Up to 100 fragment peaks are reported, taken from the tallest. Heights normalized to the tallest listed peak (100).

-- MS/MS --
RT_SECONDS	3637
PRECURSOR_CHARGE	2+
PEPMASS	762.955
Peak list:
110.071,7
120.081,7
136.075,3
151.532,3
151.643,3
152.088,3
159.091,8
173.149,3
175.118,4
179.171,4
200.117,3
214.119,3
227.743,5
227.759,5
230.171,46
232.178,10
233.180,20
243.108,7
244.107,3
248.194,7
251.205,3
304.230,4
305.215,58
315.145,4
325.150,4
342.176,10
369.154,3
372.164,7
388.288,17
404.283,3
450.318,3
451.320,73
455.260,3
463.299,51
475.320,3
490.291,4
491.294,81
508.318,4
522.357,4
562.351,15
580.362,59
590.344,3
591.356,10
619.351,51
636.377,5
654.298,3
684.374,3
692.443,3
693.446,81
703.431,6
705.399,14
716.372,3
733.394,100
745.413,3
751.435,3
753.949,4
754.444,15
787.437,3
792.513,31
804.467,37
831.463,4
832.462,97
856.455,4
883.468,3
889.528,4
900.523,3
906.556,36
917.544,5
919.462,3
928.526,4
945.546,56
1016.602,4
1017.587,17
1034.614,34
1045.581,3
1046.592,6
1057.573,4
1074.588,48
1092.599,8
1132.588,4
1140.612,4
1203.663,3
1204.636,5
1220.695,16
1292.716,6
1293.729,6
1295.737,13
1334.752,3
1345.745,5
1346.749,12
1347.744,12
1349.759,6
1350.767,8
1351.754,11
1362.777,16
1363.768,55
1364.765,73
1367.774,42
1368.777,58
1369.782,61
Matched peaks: 451.32 is y1, 580.36 is y2, 693.45 is y3, 792.51 is y4, 906.56 is y5, 1034.61 is y6, 491.29 is b1, 619.35 is b2, 733.39 is b3, 832.46 is b4, 945.55 is b5, 1074.59 is b6, 562.35 is y2-H2O, 889.53 is y5-NH3, 1016.60 is y6-H2O, 1017.59 is y6-NH3, 716.37 is b3-NH3, 928.53 is b5-NH3, 463.30 is a1, 591.36 is a2, 705.40 is a3, 804.47 is a4, 1046.59 is a6, 753.95 is precursor-H2O(2+), 754.44 is precursor-NH3(2+), 214.12 is internal NV, 243.11 is internal QN, 342.18 is internal QNV, 455.26 is internal QNVL, 159.09 is immonium W, 305.22 is whole tag
Likeliest peptide: (+304.21)-WQNVLEK(+304.21) (confident)
Modified residues: a TMTpro tag on the N-terminus and a TMTpro tag on K7 | Formula: C58[13C]14H115N13[15N]4O18 | Calculated monoisotopic mass: 1523.8957 Da | Share of listed intensity explained: 60% | Backbone bonds with an ion: 6 of 6 | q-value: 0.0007 | Observed mass: 1523.895 Da | Residues the ladder does not order: none

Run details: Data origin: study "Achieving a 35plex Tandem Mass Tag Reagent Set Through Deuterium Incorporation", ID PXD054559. The material is from Homo sapiens. Experimental condition: material: cells. Digestion protease: trypsin. The fragments were produced by HCD.